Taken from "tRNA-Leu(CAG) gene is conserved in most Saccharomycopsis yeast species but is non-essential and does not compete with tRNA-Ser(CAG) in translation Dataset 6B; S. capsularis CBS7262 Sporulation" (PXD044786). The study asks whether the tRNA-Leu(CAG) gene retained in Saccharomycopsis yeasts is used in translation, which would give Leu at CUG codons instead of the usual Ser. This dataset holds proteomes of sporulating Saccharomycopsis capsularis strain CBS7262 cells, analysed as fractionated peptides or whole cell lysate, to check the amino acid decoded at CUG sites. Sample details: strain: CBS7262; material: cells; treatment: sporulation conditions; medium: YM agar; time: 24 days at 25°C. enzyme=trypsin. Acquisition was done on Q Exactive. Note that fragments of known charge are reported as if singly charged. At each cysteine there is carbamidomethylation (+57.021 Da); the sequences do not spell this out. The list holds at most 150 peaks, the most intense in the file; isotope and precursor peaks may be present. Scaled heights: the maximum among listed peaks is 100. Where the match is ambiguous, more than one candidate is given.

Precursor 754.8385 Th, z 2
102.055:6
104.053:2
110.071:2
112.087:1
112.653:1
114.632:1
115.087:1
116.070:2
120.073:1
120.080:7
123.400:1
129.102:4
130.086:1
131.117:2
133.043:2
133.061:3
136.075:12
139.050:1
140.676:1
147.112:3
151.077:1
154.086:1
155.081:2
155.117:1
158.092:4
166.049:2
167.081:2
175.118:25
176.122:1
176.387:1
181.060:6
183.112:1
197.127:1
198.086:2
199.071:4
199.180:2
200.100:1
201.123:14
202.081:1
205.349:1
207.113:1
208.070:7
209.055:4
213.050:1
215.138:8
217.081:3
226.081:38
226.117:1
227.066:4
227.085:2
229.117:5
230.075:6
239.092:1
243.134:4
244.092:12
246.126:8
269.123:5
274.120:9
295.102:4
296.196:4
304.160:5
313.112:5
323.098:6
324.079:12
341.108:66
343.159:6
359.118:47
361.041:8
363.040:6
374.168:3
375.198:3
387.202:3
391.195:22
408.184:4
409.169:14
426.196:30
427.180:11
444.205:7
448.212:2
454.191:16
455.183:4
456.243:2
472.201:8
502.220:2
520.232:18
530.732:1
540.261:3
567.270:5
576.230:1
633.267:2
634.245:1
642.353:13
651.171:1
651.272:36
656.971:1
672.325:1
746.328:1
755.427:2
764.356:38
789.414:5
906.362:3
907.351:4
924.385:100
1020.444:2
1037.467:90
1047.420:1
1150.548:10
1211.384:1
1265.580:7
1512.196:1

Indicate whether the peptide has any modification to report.
No, none to report.

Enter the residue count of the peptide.
A total of 12 residues.

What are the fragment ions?
a1 102.055
immonium M 104.053
immonium R-NH3 112.087
immonium C(cam) 133.043
y1-NH3 158.092
y1 175.118
y1 isotope 176.122
internal ES-H2O 199.071
internal DI-CO 201.123
internal ND-CO 202.081
internal ES 217.081
b2-H2O 226.081
b2-NH3 227.066
b2-H2O isotope 227.085
internal DI 229.117
internal ND 230.075
b2 244.092
internal LC-CO 246.126
internal LC 274.120
y2 304.160
b3-H2O 341.108
internal NDI 343.159
b3 359.118
y3-NH3 374.168
internal ILC 387.202
y3 391.195
a4 444.205
b4-H2O 454.191
internal NDIL 456.243
b4 472.201
y4-H2O 502.220
y4 520.232
b5-H2O 567.270
y5-H2O 633.267
y5-NH3 634.245
y5 651.272
precursor-NH3++ 746.328
y6 764.356
y7-NH3 907.351
y7 924.385
y8-NH3 1020.444
y8 1037.467
y9 1150.548
y10 1265.580

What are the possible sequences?
ENDILCLMESER, 99%

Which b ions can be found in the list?
b2, b3 and b4.

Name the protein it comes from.
Ribosomal 40S subunit protein S28B (DASC09_003420, A0AAV5QEH0, Saccharomycopsis crataegensis), residues 51 to 62.